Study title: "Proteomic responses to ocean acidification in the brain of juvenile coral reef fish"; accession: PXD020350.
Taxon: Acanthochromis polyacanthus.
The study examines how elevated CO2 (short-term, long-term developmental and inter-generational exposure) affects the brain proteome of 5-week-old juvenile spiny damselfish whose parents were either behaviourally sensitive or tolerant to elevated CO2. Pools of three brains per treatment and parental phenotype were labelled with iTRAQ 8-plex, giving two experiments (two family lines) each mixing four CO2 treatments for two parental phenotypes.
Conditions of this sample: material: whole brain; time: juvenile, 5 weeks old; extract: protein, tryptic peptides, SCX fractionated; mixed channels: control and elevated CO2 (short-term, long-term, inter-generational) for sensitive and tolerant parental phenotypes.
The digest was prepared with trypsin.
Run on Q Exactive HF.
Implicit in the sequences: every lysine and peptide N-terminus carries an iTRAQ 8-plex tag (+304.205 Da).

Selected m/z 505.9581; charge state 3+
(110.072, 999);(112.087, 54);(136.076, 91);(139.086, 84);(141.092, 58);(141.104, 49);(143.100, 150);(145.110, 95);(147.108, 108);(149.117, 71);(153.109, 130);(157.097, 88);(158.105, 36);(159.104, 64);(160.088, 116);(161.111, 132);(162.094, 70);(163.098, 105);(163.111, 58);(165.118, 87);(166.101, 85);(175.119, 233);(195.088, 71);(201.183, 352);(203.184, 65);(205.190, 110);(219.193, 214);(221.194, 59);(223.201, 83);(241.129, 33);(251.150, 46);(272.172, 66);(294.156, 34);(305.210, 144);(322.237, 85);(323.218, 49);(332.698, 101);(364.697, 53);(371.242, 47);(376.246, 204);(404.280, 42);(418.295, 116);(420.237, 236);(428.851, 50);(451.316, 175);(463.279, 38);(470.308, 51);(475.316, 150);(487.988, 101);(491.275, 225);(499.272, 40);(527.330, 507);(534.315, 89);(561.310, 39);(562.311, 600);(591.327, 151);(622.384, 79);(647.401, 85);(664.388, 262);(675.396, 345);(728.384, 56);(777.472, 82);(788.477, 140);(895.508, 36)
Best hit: DAALLHGVLM(+15.99)R (99%)
PTMs: oxidation on M10
Error: -1.4 ppm
Share of listed intensity explained: 54%
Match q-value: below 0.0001
From protein: Glutathione synthetase (A0A3Q1EHH7)
Organism: Acanthochromis polyacanthus
Matched peaks:
110.072	imm(H)
562.311	b3
527.330	y5-CH4SO
675.396	b4
664.388	y6-CH4SO
420.237	b1
175.119	y1
491.275	b2
591.327	y5
305.210	whole tag
788.477	b5
332.698	y6-CH4SO++
534.315	y4
647.401	a4
777.472	y7-CH4SO
728.384	y6
112.087	imm(R-NH3)
364.697	y6++
470.308	y4-CH4SO
371.242	y3-CH4SO
463.279	b6++
294.156	internal-HGV